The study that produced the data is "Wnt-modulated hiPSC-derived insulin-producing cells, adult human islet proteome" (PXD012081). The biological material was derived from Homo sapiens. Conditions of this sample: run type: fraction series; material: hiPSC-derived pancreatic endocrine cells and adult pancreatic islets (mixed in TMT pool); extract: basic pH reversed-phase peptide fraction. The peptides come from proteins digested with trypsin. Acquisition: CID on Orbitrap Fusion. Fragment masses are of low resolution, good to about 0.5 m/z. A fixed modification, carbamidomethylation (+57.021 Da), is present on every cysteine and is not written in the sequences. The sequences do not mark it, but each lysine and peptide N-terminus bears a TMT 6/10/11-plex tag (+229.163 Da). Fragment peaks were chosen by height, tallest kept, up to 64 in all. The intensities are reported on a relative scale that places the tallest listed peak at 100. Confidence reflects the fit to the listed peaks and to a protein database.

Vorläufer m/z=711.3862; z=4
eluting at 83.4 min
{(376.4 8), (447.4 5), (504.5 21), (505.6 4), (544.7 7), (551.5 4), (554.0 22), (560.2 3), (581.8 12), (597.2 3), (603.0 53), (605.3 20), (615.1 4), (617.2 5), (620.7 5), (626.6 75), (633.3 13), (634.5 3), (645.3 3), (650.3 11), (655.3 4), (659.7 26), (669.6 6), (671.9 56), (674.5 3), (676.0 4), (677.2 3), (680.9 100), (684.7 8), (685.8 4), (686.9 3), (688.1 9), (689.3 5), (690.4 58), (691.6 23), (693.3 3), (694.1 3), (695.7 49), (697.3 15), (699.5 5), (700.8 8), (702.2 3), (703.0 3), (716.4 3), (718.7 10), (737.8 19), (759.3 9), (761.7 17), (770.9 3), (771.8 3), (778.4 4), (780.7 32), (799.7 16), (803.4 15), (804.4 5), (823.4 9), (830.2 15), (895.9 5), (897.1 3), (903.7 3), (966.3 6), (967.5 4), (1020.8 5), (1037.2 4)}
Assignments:
y1	376.4
y3	504.5
y3+i	505.6
b10^3	603.0
b11^3	626.6
y4	633.3
b12^3	680.9
y5	690.4
y5+i	691.6
b7^2	697.3
b13^3	718.7
b8^2	761.7
b15^3	780.7
b16^3	799.7
y6	803.4
y6+i	804.4
b17^3	823.4
b9^2	830.2
b10^2	903.7
ID: KLCQLYQEHM(+15.99)AYIGEGAK
Probability: 99%
Chemical formula: C118[13C]12H207N28[15N]3O35S2
Monoisotopic mass: 2841.5126 Da
Error: +1.1 ppm
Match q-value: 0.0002
Measured neutral mass: 2841.516 Da
Order not shown by the fragments: K1-Q7